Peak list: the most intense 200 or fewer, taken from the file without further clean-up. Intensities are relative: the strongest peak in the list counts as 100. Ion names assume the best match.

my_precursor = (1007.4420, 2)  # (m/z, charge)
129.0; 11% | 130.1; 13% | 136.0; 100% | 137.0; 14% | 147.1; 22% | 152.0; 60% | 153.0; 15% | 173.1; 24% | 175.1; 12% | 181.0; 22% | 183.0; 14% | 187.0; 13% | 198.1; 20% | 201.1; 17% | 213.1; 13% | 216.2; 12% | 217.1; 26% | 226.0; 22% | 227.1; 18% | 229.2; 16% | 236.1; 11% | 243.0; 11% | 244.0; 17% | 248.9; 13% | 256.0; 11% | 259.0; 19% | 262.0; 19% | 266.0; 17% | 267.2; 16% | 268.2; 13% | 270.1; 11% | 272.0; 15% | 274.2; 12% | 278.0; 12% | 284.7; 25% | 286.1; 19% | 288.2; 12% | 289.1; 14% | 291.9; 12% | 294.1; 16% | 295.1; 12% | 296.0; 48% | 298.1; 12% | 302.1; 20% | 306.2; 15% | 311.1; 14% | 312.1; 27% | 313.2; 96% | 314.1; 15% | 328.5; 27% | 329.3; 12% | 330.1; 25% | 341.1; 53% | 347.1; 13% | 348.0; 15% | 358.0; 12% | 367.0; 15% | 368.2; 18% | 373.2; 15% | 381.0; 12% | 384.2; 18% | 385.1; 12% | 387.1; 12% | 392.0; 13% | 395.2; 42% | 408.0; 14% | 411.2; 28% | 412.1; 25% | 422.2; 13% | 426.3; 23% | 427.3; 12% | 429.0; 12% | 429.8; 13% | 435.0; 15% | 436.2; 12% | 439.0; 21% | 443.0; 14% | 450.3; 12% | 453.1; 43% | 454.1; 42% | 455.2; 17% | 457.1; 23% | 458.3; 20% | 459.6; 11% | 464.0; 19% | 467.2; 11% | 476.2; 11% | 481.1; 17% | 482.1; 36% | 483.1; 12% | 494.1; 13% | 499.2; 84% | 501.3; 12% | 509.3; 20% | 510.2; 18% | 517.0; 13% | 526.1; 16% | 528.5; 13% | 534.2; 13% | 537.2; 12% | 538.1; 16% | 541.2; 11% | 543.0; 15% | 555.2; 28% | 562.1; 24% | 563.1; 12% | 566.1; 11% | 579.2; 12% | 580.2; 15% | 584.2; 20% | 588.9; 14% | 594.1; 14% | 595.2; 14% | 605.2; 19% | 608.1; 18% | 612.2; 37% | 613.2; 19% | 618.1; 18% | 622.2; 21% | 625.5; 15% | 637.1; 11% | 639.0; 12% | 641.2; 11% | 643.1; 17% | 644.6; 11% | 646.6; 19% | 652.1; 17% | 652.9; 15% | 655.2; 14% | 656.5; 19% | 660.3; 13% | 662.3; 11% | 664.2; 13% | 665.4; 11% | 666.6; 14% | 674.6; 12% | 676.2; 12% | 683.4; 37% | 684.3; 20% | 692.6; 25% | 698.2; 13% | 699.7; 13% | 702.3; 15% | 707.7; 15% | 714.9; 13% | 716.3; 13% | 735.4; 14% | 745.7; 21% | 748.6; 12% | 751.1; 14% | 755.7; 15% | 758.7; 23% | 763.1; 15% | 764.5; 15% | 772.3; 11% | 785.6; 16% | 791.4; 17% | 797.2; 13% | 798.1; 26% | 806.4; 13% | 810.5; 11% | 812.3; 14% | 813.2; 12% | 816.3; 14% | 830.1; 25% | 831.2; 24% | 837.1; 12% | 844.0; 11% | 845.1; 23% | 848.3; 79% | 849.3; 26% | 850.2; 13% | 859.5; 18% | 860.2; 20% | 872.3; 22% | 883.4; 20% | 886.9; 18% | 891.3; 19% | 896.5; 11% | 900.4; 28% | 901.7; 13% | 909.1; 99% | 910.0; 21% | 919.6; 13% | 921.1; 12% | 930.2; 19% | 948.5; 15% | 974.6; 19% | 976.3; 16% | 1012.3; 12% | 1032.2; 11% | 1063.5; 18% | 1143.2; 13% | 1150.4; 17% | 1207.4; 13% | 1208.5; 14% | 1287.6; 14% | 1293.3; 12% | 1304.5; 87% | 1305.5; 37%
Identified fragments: 313.2 -> b3-H3PO4, 1304.5 -> y13, 499.2 -> b5-H3PO4, 848.3 -> y7, 296.0 -> b2, 395.2 -> y3, 612.2 -> b6-H3PO4, 1305.5 -> y13 iso1, 482.1 -> b4, 411.2 -> b3, 849.3 -> y7 iso1, 147.1 -> y1, 198.1 -> b2-H3PO4, 464.0 -> b4-H2O, 613.2 -> b6-H3PO4 iso1, 1063.5 -> y10, 384.2 -> b4-H3PO4, 294.1 -> y2, 278.0 -> b2-H2O, 483.1 -> b4 iso1
Match: S[+79.9663]QDADLPGSSGAPENLTFK, probability 99%
Calculated monoisotopic mass: 2012.8728 Da
Error: -1.7 ppm
Explained intensity: 19%
Source protein: Afadin (Afdn, Q9QZQ1)
Location: 1770-1788

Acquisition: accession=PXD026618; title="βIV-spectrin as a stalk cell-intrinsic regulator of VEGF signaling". The origin of the sample is Mus musculus. Conditions of this sample: material: endothelial cells; extract: phosphopeptide enrichment, TiO2. Instrument = Orbitrap Fusion Lumos. Fragment masses are of low resolution, good to about 0.5 m/z.